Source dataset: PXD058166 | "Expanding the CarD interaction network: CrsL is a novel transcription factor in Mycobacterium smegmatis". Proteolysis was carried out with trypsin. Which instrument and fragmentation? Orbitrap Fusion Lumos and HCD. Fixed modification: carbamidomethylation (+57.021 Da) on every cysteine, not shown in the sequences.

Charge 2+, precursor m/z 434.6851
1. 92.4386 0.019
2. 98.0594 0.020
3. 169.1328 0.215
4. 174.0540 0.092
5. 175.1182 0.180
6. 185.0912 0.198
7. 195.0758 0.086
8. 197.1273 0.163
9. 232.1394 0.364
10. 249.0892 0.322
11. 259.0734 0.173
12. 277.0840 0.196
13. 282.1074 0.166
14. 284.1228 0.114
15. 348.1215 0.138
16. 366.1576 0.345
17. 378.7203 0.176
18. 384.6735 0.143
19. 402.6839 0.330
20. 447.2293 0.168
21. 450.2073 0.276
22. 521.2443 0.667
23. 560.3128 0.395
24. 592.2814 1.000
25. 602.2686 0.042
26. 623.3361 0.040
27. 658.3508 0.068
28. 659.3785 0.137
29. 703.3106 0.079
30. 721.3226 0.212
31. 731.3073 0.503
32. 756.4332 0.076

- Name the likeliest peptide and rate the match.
  M(+15.99)EAAW(+31.99)GR, 0.90

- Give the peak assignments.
  175.1182 [y1] | 232.1394 [y2] | 249.0892 [a2] | 259.0734 [b2-H2O] | 277.0840 [b2] | 284.1228 [b3-CH4SO] | 348.1215 [b3] | 402.6839 [parent-CH4SO^2] | 450.2073 [y3] | 521.2443 [y4] | 592.2814 [y5] | 703.3106 [y6-H2O] | 721.3226 [y6]

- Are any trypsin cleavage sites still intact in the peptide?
  Missed cleavages: none.

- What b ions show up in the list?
  b2 and b3.